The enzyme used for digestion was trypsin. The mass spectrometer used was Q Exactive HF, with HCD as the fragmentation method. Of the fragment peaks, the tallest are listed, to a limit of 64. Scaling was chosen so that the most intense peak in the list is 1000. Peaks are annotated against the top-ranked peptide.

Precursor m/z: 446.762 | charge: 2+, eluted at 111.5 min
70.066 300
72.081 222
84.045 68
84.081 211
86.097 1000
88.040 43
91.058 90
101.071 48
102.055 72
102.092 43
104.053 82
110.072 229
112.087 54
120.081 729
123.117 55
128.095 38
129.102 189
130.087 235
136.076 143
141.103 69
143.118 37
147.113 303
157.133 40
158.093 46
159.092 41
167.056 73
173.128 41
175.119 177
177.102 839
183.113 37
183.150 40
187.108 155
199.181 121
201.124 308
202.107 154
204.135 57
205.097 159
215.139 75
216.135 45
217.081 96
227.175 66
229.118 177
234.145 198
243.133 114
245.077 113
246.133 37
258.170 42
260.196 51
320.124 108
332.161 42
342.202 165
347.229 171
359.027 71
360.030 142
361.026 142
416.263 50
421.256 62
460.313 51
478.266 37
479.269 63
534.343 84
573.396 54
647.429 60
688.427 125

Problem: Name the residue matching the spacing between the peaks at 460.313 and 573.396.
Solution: The distance between the peaks is 113.083, which fits the residue mass of leucine or isoleucine (L/I), 113.084.

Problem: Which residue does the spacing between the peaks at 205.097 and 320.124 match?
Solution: The interval measures 115.027 and matches aspartate (D), residue mass 115.027.

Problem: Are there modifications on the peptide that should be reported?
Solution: No, there is none to report.

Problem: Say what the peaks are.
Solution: 147.113 -> y1, 234.145 -> y2, 347.229 -> y3, 460.313 -> y4, 573.396 -> y5, 688.427 -> y6, 205.097 -> b2, 320.124 -> b3, 129.102 -> y1-H2O, 130.087 -> y1-NH3, 216.135 -> y2-H2O, 177.102 -> a2, 173.128 -> int. LS-CO, 183.113 -> int. LS-H2O, 199.181 -> int. LI-CO, 201.124 -> int. LS, 227.175 -> int. LI, 229.118 -> int. DL, 342.202 -> int. DLI, 84.081 -> immonium K-NH3, 86.097 -> immonium L/I, 88.040 -> immonium D, 120.081 -> immonium F

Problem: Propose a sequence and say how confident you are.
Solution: GFDLILSK
Confidence: 99%

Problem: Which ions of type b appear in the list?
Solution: b2 and b3.